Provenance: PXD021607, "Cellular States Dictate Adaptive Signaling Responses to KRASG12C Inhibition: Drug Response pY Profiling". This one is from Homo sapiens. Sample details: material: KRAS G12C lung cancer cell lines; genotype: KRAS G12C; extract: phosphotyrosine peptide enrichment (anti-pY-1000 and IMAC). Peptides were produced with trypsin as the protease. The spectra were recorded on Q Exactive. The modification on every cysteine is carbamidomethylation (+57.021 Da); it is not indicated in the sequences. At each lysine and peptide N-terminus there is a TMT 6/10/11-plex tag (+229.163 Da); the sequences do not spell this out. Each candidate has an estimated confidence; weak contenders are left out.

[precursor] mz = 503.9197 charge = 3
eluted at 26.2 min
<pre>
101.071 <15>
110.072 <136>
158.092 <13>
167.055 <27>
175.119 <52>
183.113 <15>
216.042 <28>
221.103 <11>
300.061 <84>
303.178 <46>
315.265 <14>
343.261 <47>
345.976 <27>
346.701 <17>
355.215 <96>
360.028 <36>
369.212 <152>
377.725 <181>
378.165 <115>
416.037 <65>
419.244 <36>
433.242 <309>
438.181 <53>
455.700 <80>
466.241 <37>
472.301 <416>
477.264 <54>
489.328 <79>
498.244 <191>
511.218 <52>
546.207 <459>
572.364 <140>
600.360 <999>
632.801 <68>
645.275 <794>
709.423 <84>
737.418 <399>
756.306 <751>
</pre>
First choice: LEQHQVY[Phospho]GAR, 0.99
Elemental formula: C60[13C]4H102N18[15N]O21P
Monoisotopic mass: 1508.7340 Da
Matched intensity: 85%
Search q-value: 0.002
Fragment ions:
* 101.07 = imm. Q
* 110.07 = imm. H
* 158.09 = y1-NH3
* 175.12 = y1
* 216.04 = imm. Y(ph)
* 303.18 = y3
* 315.27 = a1
* 343.26 = b1
* 369.21 = b4++
* 433.24 = b5++
* 455.70 = y7++
* 472.30 = b2
* 498.24 = p-NH3+++
* 511.22 = y8-NH3++
* 546.21 = y4
* 572.36 = a3
* 600.36 = b3
* 632.80 = b8++
* 645.28 = y5
* 709.42 = a4
* 737.42 = b4
* 756.31 = y6-NH3